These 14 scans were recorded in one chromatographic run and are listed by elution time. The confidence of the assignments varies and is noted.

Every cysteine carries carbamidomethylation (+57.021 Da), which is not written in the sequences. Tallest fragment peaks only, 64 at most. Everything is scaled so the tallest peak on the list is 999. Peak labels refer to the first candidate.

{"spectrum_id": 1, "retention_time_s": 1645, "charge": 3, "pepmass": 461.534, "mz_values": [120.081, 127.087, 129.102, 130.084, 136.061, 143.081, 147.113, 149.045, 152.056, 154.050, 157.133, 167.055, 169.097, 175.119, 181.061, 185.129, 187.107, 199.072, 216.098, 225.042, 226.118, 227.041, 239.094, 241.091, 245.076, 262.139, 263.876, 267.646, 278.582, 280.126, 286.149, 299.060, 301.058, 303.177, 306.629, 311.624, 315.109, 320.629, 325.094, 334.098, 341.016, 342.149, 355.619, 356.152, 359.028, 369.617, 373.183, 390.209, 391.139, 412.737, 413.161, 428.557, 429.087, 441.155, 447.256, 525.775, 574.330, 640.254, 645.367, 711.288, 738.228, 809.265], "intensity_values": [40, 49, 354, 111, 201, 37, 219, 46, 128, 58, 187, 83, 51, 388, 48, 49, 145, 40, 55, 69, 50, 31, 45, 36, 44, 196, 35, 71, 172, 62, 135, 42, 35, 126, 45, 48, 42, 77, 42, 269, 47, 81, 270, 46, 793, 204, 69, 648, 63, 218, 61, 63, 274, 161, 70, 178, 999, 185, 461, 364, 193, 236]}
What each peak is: y1+ +R at 175.12; y2+ +Q at 303.18; y3+ +S at 390.21; y5+ +IA at 574.33; y6+ +A at 645.37; b5++ at 334.10; b6+ +A at 738.23; b6++ at 369.62; b7+ +A at 809.27; y2-NH3+ at 286.15; y3-NH3+ at 373.18; y10-H3PO4++ at 525.78; b4-H3PO4+ at 441.16; b5-H2O++ at 325.09; b6-H3PO4+ at 640.25; b6-H3PO4++ at 320.63; b7-H3PO4+ at 711.29; int(AA) at 143.08; int(AI-CO) at 157.13; int(AI) at 185.13; int(SQ) at 216.10
Peptide: SM[+15.9949]S[+79.9663]HQAAIASQR
Reliability: very likely
Alternatives: S[+79.9663]M[+15.9949]SHQAAIASQR, long shot
The fragments leave the site open.
Neutral mass: 1381.580 Da
Stretches of unproven order: S1-Q5, I8-A9

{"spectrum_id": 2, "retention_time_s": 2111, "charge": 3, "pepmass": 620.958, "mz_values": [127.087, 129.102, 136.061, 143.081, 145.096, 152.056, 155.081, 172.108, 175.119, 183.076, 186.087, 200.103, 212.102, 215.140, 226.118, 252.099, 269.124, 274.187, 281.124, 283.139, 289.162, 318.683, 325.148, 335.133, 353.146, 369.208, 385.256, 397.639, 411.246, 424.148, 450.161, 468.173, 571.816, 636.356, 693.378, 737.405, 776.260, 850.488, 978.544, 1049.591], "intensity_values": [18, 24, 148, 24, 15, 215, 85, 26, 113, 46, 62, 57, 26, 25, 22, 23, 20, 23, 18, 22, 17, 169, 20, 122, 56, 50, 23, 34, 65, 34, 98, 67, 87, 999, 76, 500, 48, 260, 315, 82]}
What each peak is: y1+ +R at 175.12; y2+ +V at 274.19; y3+ +H at 411.25; y5+ +PQ at 636.36; y5++ at 318.68; y6+ +T at 737.41; y6++ at 369.21; y7+ +L at 850.49; y9+ +GA at 978.54; y10+ +A at 1049.59; b2+ +QA at 200.10; b2-NH3+ at 183.08; b3-H3PO4+ at 269.12; a2+ at 172.11; int(LT) at 215.14; int(PQ) at 226.12
Peptide: QAS[+79.9663]TDAGTAGALTPQHVR
Reliability: likely
Alternatives: QAST[+79.9663]DAGTAGALTPQHVR, long shot; QASTDAGT[+79.9663]AGALTPQHVR, long shot
The fragments leave the site open.
Neutral mass: 1859.852 Da

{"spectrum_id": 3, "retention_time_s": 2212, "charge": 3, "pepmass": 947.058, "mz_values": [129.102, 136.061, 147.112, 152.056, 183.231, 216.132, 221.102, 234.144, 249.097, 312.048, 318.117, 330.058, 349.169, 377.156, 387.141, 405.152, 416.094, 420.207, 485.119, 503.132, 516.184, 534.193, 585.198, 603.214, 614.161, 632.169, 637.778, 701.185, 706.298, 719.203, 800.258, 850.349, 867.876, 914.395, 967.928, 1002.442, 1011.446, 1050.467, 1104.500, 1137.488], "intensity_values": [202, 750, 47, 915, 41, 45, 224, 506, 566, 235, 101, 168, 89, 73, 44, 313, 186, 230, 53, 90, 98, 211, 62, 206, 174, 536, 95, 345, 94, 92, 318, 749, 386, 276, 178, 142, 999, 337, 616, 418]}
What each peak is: y1+ +K at 147.11; y2+ +S at 234.14; y3+ +D at 349.17; y4+ +A at 420.21; y7+ +GND at 706.30; y9+ +GS at 850.35; y11+ +SI at 1050.47; y12+ +S at 1137.49; y13++ +H at 637.78; y18++ at 867.88; y20++ +SI at 967.93; y21++ +S at 1011.45; y23++ +SV at 1104.50; b2+ +[-17.0265]-QH at 249.10; b3+ +S[+79.9663] at 416.09; b4+ +S at 503.13; b5+ +E at 632.17; b6+ +S at 719.20; y1-H2O+ at 129.10; y2-H2O+ at 216.13; y21-H2O++ at 1002.44; b3-H3PO4+ at 318.12; b4-H3PO4+ at 405.15; b4-H2O+ at 485.12; b5-H3PO4+ at 534.19; b5-H2O+ at 614.16; b6-H2O+ at 701.19; b7-H2O+ at 800.26; a2+ at 221.10; precursor-H3PO4+++ at 914.40
Peptide: [-17.0265]-QHS[+79.9663]SESVSSINSATSHSSIGSGNDADSK
Reliability: very likely
Alternatives: n/a
Neutral mass: 2838.152 Da
Stretches of unproven order: Q1-H2, S9-I10, N11-S15, S18-I19, G20-S21, G22-D24

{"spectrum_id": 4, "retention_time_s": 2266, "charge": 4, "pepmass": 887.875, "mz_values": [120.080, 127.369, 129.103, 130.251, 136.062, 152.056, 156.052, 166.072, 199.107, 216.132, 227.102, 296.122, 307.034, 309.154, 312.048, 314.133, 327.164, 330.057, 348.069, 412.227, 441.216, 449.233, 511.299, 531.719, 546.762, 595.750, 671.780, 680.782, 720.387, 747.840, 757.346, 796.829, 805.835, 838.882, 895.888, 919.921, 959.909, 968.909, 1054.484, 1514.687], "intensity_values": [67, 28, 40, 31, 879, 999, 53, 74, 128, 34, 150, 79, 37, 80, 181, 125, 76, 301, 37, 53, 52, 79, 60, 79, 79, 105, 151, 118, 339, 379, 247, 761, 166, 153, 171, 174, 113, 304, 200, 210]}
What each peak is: y3+ +HQK at 412.23; y4+ +V at 511.30; b9++ at 531.72; b10++ +Q at 595.75; b14++ at 805.84; b17++ +PTQ at 968.91; y1-H2O+ at 129.10; y10-H3PO4+ at 1054.48; y14-H3PO4+ at 1514.69; b4-H3PO4+ at 441.22; b10-H3PO4++ at 546.76; b12-H2O++ at 680.78; b14-H2O++ at 796.83; b16-H2O++ at 895.89; b17-H3PO4++ at 919.92; b17-H2O++ at 959.91; int(PES-H2O) at 296.12; int(PTQ-H2O) at 309.15; int(PES) at 314.13; int(PTQ) at 327.16; F immonium at 120.08
Peptide: RTNS[+79.9663]DSALHQSTMTPTQPESFSSGS[+79.9663]QDVHQK
Reliability: long shot
Alternatives: RTNS[+79.9663]DSALHQSTMTPTQPESFSS[+79.9663]GSQDVHQK, long shot; RTNS[+79.9663]DSALHQSTMTPTQPESFS[+79.9663]SGSQDVHQK, long shot; RT[+79.9663]NSDSALHQSTMTPTQPESFSSGS[+79.9663]QDVHQK, long shot
The fragments leave the site open.
Neutral mass: 3547.471 Da

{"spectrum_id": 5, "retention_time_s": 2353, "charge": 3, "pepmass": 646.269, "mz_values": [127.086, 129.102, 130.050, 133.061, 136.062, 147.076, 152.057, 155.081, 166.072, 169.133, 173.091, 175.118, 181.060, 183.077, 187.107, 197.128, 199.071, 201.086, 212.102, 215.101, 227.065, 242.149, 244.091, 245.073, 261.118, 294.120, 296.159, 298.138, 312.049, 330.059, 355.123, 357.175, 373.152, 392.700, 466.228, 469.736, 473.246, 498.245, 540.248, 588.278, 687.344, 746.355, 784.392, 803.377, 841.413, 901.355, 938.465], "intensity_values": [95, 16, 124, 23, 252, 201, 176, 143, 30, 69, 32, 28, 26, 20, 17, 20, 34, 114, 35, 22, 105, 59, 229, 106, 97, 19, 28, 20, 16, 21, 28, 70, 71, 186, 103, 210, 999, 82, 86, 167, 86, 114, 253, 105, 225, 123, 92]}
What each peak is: y1+ +R at 175.12; y4+ +PSN at 473.25; y6+ +VD at 687.34; y7+ +P at 784.39; y7++ at 392.70; y8+ +G at 841.41; y9+ +P at 938.47; y9++ at 469.74; y10++ +G at 498.25; b3-H3PO4+ at 294.12; b9-H3PO4+ at 901.36; int(GP-CO) at 127.09; int(GP) at 155.08; int(PV-CO) at 169.13; int(VD-CO) at 187.11; int(PV) at 197.13; int(GPG) at 212.10; int(VD) at 215.10; int(LAG) at 242.15; int(PGPVD) at 466.23
Peptide: S[+79.9663]HSQAS[+79.9663]LAGPGPVDPSNR
Reliability: likely
Alternatives: SHS[+79.9663]QAS[+79.9663]LAGPGPVDPSNR, long shot; S[+79.9663]HS[+79.9663]QASLAGPGPVDPSNR, long shot
The fragments leave the site open.
Neutral mass: 1935.785 Da

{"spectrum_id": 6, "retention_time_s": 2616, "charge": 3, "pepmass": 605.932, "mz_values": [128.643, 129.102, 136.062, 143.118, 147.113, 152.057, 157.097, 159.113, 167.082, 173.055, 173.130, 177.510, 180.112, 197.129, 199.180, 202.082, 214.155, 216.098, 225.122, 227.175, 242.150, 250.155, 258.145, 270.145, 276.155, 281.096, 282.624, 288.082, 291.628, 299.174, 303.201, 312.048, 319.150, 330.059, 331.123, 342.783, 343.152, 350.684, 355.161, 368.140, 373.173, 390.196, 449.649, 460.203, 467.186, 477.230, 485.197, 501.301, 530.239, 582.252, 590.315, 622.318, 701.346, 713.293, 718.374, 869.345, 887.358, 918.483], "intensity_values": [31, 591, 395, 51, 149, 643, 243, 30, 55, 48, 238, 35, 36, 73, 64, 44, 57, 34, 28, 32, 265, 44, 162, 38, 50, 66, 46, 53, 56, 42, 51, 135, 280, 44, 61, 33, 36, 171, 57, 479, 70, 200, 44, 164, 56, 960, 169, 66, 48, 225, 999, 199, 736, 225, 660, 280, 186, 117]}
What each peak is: y1+ +K at 147.11; y2+ +E at 276.16; y3+ +N at 390.20; y4+ +S at 477.23; y5+ +I at 590.32; y6+ +Q at 718.37; y8+ +SL at 918.48; b2+ +DG at 173.06; b3+ +D at 288.08; b8++ at 449.65; y1-H2O+ at 129.10; y2-H2O+ at 258.15; y3-NH3+ at 373.17; y4-NH3+ at 460.20; y6-NH3+ at 701.35; y6-H2O++ at 350.68; b5-H3PO4+ at 485.20; b6-H3PO4+ at 582.25; b6-H3PO4++ at 291.63; b7-H3PO4+ at 713.29; b9-H3PO4+ at 887.36; int(SN) at 202.08; int(LQ-CO) at 214.16; int(LQ) at 242.15; int(SNE) at 331.12
Peptide: DGDKS[+79.9663]PMSSLQISNEK
Reliability: near certain
Alternatives: n/a
Neutral mass: 1814.774 Da
Stretches of unproven order: D1-G2, K4-S8, S9-L10

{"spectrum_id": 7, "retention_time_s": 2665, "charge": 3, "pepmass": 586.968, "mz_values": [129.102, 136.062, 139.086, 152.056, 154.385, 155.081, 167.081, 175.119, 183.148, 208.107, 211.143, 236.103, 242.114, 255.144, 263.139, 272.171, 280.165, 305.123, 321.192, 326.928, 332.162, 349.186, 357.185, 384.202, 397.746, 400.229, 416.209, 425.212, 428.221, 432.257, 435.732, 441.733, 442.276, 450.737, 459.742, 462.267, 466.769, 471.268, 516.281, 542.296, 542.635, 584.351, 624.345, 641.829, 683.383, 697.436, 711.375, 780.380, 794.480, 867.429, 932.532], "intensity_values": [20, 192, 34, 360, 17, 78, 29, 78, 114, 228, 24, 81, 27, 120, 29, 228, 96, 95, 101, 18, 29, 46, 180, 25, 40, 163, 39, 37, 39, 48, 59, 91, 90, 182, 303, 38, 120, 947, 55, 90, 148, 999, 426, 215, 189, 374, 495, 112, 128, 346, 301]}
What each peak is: y1+ +R at 175.12; y2+ +P at 272.17; y3+ +Q at 400.23; y4+ +A at 471.27; y5+ +L at 584.35; y6+ +L at 697.44; y7+ +P at 794.48; y7++ at 397.75; b3+ +RAE at 357.19; b6+ +LPG at 624.35; b7+ +S at 711.38; y2-NH3+ at 255.14; y8-H3PO4++ at 432.26; b9-H3PO4+ at 867.43; a7+ at 683.38; int(PG) at 155.08; int(LP-CO) at 183.15; int(LP) at 211.14; int(PGS) at 242.11
Peptide: RAELPGSSS[+79.9663]PLLAQPR
Reliability: very likely
Alternatives: RAELPGSS[+79.9663]SPLLAQPR, long shot
The fragments leave the site open.
Neutral mass: 1757.882 Da
Stretches of unproven order: R1-E3, L4-G6, S8-S9

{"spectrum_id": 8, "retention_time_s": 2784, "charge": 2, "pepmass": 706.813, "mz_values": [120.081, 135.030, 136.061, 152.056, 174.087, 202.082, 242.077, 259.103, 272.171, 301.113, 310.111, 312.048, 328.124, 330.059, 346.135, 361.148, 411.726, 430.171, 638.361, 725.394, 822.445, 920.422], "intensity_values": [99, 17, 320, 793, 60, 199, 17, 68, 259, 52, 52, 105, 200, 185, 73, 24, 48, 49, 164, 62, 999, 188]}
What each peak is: y2+ +PR at 272.17; y8+ at 920.42; b2+ +NS at 202.08; b3+ +G at 259.10; b4+ +S at 346.14; y6-H3PO4+ at 638.36; y7-H3PO4+ at 725.39; y8-H3PO4+ at 822.45; y8-H3PO4++ at 411.73; b3-NH3+ at 242.08; b4-H2O+ at 328.12; a2+ at 174.09; F immonium at 120.08
Peptide: NSGSFPSPSIS[+79.9663]PR
Reliability: likely
Alternatives: NSGSFPSPS[+79.9663]ISPR, long shot; NSGSFPS[+79.9663]PSISPR, long shot
The fragments leave the site open.
Neutral mass: 1411.611 Da

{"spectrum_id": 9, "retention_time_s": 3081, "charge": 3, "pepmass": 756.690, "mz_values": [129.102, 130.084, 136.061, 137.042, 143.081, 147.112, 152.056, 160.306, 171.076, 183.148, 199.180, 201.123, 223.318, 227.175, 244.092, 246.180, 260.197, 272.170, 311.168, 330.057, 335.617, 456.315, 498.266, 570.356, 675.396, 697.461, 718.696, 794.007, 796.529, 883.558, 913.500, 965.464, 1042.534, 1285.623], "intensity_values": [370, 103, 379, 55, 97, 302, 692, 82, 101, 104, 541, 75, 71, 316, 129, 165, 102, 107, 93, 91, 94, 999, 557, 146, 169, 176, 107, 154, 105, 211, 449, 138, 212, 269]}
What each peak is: y1+ +K at 147.11; y2+ +V at 246.18; y4+ +PI at 456.32; y6+ +IQ at 697.46; y7+ +V at 796.53; y8+ +S at 883.56; y1-H2O+ at 129.10; y1-NH3+ at 130.08; b2-H3PO4+ at 171.08
Peptide: S[+79.9663]TSSAM[+15.9949]SGSHQDLSVIQPIVK
Reliability: toss-up
Alternatives: ST[+79.9663]SSAM[+15.9949]SGSHQDLSVIQPIVK, long shot; STSS[+79.9663]AM[+15.9949]SGSHQDLSVIQPIVK, long shot; STS[+79.9663]SAM[+15.9949]SGSHQDLSVIQPIVK, long shot
The fragments leave the site open.
Neutral mass: 2267.048 Da

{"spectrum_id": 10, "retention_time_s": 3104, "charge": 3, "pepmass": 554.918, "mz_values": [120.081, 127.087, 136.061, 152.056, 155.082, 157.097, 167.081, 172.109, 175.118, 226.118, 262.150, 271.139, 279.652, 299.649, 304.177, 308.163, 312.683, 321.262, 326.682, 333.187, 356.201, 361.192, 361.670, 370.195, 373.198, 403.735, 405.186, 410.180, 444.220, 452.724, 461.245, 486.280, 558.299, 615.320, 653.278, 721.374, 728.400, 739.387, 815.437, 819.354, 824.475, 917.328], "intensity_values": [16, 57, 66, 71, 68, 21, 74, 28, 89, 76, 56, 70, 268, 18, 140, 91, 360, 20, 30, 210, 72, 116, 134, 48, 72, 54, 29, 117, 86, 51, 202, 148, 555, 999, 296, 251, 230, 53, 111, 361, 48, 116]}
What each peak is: y1+ +R at 175.12; y2+ +S at 262.15; y3+ +A at 333.19; y4+ +Q at 461.25; y5+ +P at 558.30; y5++ at 279.65; y6+ +G at 615.32; y6++ at 308.16; y7+ +L at 728.40; y8+ +S at 815.44; b2+ +RF at 304.18; y4-NH3+ at 444.22; y5-NH3++ at 271.14; y6-NH3++ at 299.65; b3-H3PO4+ at 373.20; b4-H3PO4+ at 486.28; b5-H3PO4+ at 653.28; b7-H2O+ at 917.33; int(GP-CO) at 127.09; int(GP) at 155.08; int(PQ) at 226.12; F immonium at 120.08
Peptide: RFS[+79.9663]LS[+79.9663]PSLGPQASR
Reliability: near certain
Alternatives: n/a
Neutral mass: 1661.732 Da
Stretches of unproven order: R1-F2, S3-P6

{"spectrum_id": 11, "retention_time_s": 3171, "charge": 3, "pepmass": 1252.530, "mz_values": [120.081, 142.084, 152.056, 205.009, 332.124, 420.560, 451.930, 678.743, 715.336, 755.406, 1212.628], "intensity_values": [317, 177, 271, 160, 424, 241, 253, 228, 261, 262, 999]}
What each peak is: none
Peptide: unknown
Neutral mass: 3754.568 Da

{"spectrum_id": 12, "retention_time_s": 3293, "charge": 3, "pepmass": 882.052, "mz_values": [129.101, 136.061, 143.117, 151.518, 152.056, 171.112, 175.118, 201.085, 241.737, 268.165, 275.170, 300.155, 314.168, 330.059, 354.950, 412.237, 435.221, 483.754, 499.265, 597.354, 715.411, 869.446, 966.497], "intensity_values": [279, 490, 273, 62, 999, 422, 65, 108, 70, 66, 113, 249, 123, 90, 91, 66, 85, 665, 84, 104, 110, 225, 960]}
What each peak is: y3+ +GAK at 275.17; y5+ +SH at 499.27; y9+ at 869.45; y9++ at 435.22; y10+ +P at 966.50; y10++ at 483.75; b2+ +VA at 171.11; b3+ +E at 300.16; b6+ +LAL at 597.35; y1-H2O+ at 129.10; a2+ at 143.12; int(AE) at 201.09; int(AEL) at 314.17
Peptide: VAELALS[+79.9663]LSSTS[+79.9663]DDEPPSSVSHGAK
Reliability: long shot
Alternatives: VAELALSLS[+79.9663]STS[+79.9663]DDEPPSSVSHGAK, long shot; VAELALS[+79.9663]LS[+79.9663]STSDDEPPSSVSHGAK, long shot; VAELALS[+79.9663]LSS[+79.9663]TSDDEPPSSVSHGAK, long shot
The fragments leave the site open.
Neutral mass: 2643.134 Da

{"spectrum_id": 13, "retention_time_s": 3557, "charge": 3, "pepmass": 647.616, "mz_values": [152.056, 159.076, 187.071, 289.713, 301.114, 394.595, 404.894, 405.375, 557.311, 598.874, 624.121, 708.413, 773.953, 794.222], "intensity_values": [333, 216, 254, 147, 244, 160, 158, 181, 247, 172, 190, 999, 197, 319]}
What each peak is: y6+ at 708.41; b2+ +DA at 187.07; b3+ +N at 301.11; a2+ at 159.08
Peptide: DANIMS[+79.9663]PGS[+79.9663]SLPSLHVR
Reliability: long shot
Alternatives: DANIMS[+79.9663]PGSS[+79.9663]LPSLHVR, long shot; DANIMSPGS[+79.9663]S[+79.9663]LPSLHVR, long shot
The fragments leave the site open.
Neutral mass: 1939.826 Da

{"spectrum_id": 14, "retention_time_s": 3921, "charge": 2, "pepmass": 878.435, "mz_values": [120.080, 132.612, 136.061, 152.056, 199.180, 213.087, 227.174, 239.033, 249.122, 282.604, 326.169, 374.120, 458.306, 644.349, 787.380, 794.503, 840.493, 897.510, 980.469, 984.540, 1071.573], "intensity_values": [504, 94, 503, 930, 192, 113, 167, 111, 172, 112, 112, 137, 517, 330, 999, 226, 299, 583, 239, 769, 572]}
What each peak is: y4+ at 458.31; y8+ at 840.49; y9+ +G at 897.51; y10+ +S at 984.54; y11+ +S at 1071.57; b2+ +LL at 227.17; a2+ at 199.18; F immonium at 120.08
Peptide: LLGS[+79.9663]SFSSGPVADGIIR
Reliability: toss-up
Alternatives: LLGSS[+79.9663]FSSGPVADGIIR, toss-up
The fragments leave the site open.
Neutral mass: 1754.855 Da

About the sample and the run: Taxonomy: Homo sapiens. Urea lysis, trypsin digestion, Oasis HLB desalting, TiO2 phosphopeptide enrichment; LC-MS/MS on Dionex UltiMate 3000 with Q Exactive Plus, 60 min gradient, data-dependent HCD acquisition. Recorded for this sample: material: cancer cell line. Protease used: trypsin. The experiment used Q Exactive Plus as its mass spectrometer.